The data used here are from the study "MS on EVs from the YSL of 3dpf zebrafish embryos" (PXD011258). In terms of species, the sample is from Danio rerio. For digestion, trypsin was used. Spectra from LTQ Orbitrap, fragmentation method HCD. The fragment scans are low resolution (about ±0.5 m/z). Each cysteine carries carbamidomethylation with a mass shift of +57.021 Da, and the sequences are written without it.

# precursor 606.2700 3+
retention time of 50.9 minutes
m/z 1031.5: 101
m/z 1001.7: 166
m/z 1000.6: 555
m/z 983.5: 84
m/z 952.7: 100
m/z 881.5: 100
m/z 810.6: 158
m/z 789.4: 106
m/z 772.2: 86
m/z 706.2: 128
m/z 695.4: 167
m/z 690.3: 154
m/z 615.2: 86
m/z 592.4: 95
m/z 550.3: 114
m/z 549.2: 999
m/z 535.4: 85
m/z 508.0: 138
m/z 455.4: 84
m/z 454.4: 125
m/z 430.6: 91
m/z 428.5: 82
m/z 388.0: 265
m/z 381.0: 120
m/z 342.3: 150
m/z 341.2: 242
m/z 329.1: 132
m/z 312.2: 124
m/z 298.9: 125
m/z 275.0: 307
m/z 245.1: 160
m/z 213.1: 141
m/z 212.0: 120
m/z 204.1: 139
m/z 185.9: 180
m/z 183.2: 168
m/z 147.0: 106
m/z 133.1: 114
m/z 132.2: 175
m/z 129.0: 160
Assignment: NCLSDDCAADLQLHGK (prob. 0.99)
Elemental formula: C72H117N23O28S2
Calculated monoisotopic mass: 1815.7880 Da
Bonds covered: 10 of 15
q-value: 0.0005
Organism: Danio rerio
Precursor neutral mass: 1815.788 Da
Order not shown by the fragments: N1-C2, S4-C7, L11-Q12
Peak labels: 147.0 (y1 +K); 204.1 (y2 +G); 341.2 (y3 +H); 454.4 (y4 +L); 695.4 (y6 +LQ); 810.6 (y7 +D); 881.5 (y8 +A); 952.7 (y9 +A); 772.2 (y14²⁺); 275.0 (b2 +NC); 388.0 (b3 +L)